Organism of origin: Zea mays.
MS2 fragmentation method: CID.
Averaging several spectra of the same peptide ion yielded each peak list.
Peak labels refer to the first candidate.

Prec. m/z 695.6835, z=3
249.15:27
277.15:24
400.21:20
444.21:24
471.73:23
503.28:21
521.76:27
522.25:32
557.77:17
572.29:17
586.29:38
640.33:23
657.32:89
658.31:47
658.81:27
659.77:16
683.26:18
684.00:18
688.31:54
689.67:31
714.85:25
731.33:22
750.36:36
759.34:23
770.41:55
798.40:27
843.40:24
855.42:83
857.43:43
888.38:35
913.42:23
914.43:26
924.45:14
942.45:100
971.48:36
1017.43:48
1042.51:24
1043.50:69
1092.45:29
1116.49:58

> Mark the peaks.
{"b4+": 400.21, "y9++": 471.73, "y4+": 503.28, "b10++": 521.76, "y10++": 522.25, "y11++": 557.77, "b11++": 572.29, "b5+": 586.29, "y5+": 640.33, "b6+": 657.32, "p-H2O+++": 689.67, "y14++": 714.85, "y15++": 750.36, "b7+": 770.41, "y7+": 798.40, "y16++": 843.40, "y8+": 855.42, "b8+": 857.43, "b18++": 913.42, "y18++": 914.43, "y9-H2O+": 924.45, "y9+": 942.45, "b9+": 971.48, "b10+": 1042.51, "y10+": 1043.50}

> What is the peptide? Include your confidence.
1. KEAAWAISNATSGGTHDQIK, probability 99%

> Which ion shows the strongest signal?
That peak, m/z 942.45, is y9+: the last 9 residues (SGGTHDQIK), charge 1+.

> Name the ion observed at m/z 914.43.
m/z 914.43 is due to y18++, that is, the last 18 residues (AAWAISNATSGGTHDQIK), charge 2+.